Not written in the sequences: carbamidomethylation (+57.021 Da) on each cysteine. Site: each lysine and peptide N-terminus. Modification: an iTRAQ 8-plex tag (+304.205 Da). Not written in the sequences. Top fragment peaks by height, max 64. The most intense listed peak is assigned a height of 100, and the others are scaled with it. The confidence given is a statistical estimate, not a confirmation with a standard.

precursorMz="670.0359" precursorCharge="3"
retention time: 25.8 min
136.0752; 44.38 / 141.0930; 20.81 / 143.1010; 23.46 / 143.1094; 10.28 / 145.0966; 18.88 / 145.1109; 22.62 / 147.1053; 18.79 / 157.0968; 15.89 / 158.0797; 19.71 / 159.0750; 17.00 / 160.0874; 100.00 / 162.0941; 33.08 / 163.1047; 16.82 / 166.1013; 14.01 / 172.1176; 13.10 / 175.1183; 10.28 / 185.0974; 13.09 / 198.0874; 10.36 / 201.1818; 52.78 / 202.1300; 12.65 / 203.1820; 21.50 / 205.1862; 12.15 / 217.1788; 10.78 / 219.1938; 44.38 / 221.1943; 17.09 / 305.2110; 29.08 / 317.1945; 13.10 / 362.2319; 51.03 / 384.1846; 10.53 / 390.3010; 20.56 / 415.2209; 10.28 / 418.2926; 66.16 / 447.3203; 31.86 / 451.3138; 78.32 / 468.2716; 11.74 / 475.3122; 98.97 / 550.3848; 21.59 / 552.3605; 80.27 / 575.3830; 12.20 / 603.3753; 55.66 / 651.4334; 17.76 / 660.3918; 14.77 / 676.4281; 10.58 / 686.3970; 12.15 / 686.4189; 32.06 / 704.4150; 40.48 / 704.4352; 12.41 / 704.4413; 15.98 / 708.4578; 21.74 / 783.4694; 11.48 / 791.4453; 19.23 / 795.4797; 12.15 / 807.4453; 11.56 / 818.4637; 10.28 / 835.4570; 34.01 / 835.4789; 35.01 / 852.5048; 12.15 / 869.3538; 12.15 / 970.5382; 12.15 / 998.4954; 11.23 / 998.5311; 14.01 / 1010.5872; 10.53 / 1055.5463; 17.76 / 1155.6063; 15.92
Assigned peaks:
475.3122 b2
552.3605 y2
451.3138 y1
418.2926 b1
603.3753 b3
136.0752 immonium Y
704.4150 b4
835.4789 y6-NH3
835.4570 b5
686.4189 b4-H2O
447.3203 a2
305.2110 tag ion
708.4578 y4
390.3010 a1
651.4334 y3
1055.5463 b7
159.0750 internal-GT
1155.6063 y9-H2O
157.0968 internal-GV
998.5311 b6
575.3830 a3
795.4797 y5
852.5048 y6
468.2716 y7-H2O^2
676.4281 a4
1010.5872 y8
Candidate sequences:
  IGQTMYGTGSGVTK [0.99]
Modified residues: only the fixed ones
Formula: C73[13C]14H146N22[15N]2O27S
Error: -3.1 ppm
Protein: Interferon-induced, double-stranded RNA-activated protein kinase (Eif2ak2, Q03963)
Protein positions: 132-145
Observed mass: 2007.086 Da
Order not fixed by the main ion series: none

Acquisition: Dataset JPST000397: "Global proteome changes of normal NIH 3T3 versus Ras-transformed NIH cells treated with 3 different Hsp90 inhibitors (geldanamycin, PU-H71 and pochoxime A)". Sample origin: Mus musculus. Conditions of this sample: material: cultured fibroblast cells; time: 24 h treatment; medium: DMEM with 10% fetal bovine serum; mixed in run: normal NIH-3T3 and Ras-transformed NIH-3T3 cells treated with vehicle (DMSO), geldanamycin, PU-H71 or pochoxime A. Digested with trypsin. Acquisition was done on TripleTOF 5600.